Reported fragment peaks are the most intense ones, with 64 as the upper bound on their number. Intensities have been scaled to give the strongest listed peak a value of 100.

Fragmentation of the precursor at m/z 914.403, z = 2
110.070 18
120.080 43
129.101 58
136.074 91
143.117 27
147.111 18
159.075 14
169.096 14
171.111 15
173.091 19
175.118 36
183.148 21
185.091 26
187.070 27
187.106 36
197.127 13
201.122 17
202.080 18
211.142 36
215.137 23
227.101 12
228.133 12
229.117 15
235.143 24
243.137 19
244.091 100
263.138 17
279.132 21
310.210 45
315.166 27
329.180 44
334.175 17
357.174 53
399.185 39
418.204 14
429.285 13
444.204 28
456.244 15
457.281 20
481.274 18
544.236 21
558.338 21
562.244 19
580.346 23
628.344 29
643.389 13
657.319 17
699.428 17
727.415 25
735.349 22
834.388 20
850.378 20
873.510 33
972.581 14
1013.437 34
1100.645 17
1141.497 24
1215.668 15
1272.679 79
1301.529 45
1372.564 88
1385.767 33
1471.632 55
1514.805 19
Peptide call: DAGIVAC(+57.02)QYDEFFHR
Match confidence: probable
Modified residues: carbamidomethylation on C7
Formula: C81H114N22O25S
Calculated monoisotopic mass: 1826.8046 Da
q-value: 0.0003
Measured neutral mass: 1826.791 Da
Residues whose order the peaks leave open: D1-A2, E11-H14
Peak labels:
175.12,y1 +R
735.35,y5
850.38,y6 +D
1013.44,y7 +Y
1141.50,y8 +Q
1301.53,y9 +C(+57.02)
1372.56,y10 +A
1471.63,y11 +V
187.07,b2 +DA
244.09,b3 +G
357.17,b4 +I
456.24,b5 +V
562.24,y8-H2O^2
159.08,a2
329.18,a4
110.07,Imm-H
120.08,Imm-F
136.07,Imm-Y

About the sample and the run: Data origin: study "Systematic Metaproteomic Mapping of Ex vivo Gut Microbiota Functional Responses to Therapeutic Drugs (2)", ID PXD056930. Sample details: organism: human gut metagenome; material: feces (ex vivo cultured gut microbiota). Proteins were subjected to digestion with trypsin. Acquisition: HCD on Orbitrap Exploris 480.